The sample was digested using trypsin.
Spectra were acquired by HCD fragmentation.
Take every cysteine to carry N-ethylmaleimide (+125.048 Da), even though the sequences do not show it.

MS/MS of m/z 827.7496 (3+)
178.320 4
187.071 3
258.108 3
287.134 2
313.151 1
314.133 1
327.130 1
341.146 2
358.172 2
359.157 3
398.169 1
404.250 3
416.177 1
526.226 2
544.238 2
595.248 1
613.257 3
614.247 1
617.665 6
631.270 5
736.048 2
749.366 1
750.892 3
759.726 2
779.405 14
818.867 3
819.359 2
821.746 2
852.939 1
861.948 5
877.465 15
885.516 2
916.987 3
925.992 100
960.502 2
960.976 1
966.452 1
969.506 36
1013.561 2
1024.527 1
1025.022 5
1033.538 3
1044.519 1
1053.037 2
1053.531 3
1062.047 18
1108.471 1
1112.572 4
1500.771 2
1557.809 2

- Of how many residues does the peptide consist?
  25 residues.

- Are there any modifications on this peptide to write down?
  Nope.

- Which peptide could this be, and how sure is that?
  ADATGQSPPVGPGGFEQPLRDSGLK
Match probability: 0.99
Also possible: n/a

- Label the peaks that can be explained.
  b(2) = 187.071 | b(3) = 258.108 | internal TGQ = 287.134 | internal QSP = 313.151 | b(4)-H2O = 341.146 | internal ATGQ = 358.172 | b(4) = 359.157 | b(5)-H2O = 398.169 | y(4) = 404.250 | b(5) = 416.177 | b(6)-H2O = 526.226 | b(6) = 544.238 | b(7)-H2O = 613.257 | b(7)-NH3 = 614.247 | b(7) = 631.270 | y(14) 2+ = 750.892 | y(15) 2+ = 779.405 | prec-H2O 3+ = 821.746 | y(17) 2+ = 877.465 | y(8) = 885.516 | y(18)-H2O 2+ = 916.987 | y(18) 2+ = 925.992 | y(19)-H2O 2+ = 960.502 | y(19) 2+ = 969.506 | y(20)-H2O 2+ = 1024.527 | y(20)-NH3 2+ = 1025.022 | y(20) 2+ = 1033.538 | y(21)-H2O 2+ = 1053.037 | y(21)-NH3 2+ = 1053.531 | y(21) 2+ = 1062.047 | y(22) 2+ = 1112.572 | y(14) = 1500.771 | y(15) = 1557.809